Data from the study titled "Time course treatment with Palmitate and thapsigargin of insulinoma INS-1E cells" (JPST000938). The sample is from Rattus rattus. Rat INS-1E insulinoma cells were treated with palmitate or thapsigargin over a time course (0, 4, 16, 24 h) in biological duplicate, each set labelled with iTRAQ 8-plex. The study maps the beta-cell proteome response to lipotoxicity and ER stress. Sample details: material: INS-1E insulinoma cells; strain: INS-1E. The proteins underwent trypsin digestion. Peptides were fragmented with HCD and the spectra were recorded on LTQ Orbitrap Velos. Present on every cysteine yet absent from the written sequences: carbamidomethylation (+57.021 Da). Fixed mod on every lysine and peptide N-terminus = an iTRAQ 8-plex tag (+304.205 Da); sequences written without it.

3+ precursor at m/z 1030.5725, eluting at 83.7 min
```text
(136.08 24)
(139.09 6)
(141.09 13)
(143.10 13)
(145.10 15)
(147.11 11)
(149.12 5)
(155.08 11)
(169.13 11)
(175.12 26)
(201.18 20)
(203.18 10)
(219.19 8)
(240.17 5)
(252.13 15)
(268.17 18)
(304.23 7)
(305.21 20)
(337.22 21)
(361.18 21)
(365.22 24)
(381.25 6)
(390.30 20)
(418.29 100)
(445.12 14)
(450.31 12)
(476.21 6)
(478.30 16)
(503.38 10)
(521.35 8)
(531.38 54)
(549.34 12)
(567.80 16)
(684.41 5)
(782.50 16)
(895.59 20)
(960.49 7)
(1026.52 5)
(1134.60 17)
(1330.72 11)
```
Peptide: ILPPGLLAYLDSSDPVPEKDADR
Chance of being right: 0.90
Close rivals: none
Molecular formula: C125[13C]14H225N33[15N]2O43 | Monoisotopic mass: 3088.6906 Da | Precursor mass error: +1.6 ppm | Share of listed intensity explained: 71% | Cleavages seen: 9 of 22 | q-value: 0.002 | From protein: DnaJ heat shock protein family (Hsp40) member C13 (Dnajc13, A0A8I6AFJ7) | Position in protein: 655-677 | Measured neutral mass: 3088.696 Da | Order not shown by the fragments: P3-G5, L7-D14, P15-V16, P17-K19, A21-D22
Fragment matches:
mz,ion
136.08,Y immonium
155.08,internal-PG
175.12,y1
252.13,internal-PPG
268.17,internal-PGL
305.21,intact tag
361.18,y3
365.22,internal-LPPG
381.25,internal-PGLL
390.30,a1
418.29,b1
476.21,y4
478.30,internal-PPGLL
503.38,a2
531.38,b2
549.34,internal-PPGLLA
567.80,y7 2+
782.50,b5
895.59,b6
960.49,internal-PEKDAD
1134.60,y7
1330.72,y9